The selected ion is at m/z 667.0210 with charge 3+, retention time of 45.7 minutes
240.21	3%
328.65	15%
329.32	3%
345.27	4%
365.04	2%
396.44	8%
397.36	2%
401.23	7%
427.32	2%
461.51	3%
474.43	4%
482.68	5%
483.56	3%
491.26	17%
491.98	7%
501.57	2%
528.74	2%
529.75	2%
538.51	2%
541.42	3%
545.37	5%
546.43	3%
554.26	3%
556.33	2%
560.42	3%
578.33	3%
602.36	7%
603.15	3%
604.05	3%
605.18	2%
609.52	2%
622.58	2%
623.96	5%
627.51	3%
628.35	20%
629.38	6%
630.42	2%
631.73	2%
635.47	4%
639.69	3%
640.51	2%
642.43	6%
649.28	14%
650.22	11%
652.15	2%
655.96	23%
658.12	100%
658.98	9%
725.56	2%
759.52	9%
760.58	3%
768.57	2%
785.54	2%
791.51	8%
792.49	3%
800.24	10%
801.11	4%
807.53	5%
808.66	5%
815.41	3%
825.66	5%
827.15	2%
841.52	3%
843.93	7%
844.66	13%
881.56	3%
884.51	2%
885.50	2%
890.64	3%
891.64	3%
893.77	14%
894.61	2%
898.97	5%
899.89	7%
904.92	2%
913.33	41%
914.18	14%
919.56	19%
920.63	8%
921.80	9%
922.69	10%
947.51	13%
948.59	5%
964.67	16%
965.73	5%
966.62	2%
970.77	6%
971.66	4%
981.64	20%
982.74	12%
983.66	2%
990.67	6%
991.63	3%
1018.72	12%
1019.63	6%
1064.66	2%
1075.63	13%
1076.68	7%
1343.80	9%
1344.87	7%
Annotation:
mz,ion
401.23,y3 +PER
785.54,y6 +EVR
981.64,y8 +PV
491.26,y8²⁺
893.77,y16²⁺
427.32,b4
628.35,b6 +SN
791.51,b7 +Y
396.44,b7²⁺
919.56,b8 +Q
1018.72,b9 +V
1343.80,b12 +PVE
800.24,b14²⁺ +VR
913.33,b16²⁺ +PE
629.38,b6 M+1
792.49,b7 M+1
920.63,b8 M+1
982.74,y8 M+1
1019.63,b9 M+1
1344.87,b12 M+1
Candidate: (+57.02)-RVGGSNYQVPVEVRPER
Match confidence: 0.70
Neutral mass: 1998.041 Da

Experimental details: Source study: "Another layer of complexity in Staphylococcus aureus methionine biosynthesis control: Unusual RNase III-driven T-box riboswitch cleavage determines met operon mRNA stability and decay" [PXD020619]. The biological source of the sample is Staphylococcus aureus subsp. aureus str. Newman. Recorded for this sample: strain: Newman; material: cells; medium: chemically defined medium without methionine; treatment: methionine addition after methionine deprivation; dose: 10 mM methionine; time: 240 min after methionine addition; method: Orbitrap Elite, label-free. The protein sample was treated with trypsin for digestion. Fragmented using CID. The fragment scans are low resolution (about ±0.5 m/z).